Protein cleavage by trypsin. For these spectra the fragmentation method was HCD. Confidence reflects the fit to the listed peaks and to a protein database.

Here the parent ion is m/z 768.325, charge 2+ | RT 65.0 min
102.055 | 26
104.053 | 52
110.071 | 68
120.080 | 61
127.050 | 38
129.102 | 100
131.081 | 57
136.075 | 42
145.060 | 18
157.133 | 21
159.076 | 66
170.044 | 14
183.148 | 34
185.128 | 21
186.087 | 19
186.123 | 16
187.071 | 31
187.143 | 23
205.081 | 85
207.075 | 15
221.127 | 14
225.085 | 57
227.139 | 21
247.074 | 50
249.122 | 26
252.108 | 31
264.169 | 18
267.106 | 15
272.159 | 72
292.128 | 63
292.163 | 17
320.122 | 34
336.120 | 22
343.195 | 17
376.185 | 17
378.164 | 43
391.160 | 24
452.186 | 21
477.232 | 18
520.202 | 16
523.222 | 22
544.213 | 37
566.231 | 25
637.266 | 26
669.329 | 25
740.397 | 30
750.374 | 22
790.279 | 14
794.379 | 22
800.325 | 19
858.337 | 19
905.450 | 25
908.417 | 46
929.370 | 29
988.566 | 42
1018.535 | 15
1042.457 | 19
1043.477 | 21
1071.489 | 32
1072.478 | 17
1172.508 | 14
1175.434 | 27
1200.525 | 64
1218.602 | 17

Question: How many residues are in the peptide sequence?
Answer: 14 residues in total.

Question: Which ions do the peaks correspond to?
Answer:
102.055 → imm E
104.053 → imm M
110.071 → imm H
131.081 → a2
136.075 → imm Y
159.076 → b2
187.071 → y2-H2O
205.081 → y2
272.159 → b3
336.120 → y3
343.195 → b4
452.186 → int NAEH
544.213 → int EHNY
794.379 → b8
908.417 → b9
1071.489 → b10
1175.434 → y10-H2O
1200.525 → b11

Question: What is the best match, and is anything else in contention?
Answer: SAIANAEHNYEMDA, 0.99

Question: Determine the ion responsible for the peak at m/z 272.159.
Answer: The ion b3 gives the peak at m/z 272.159; it corresponds to the first 3 residues (SAI), charge 1+.

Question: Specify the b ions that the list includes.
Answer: b2, b3, b4, b8, b9, b10 and b11.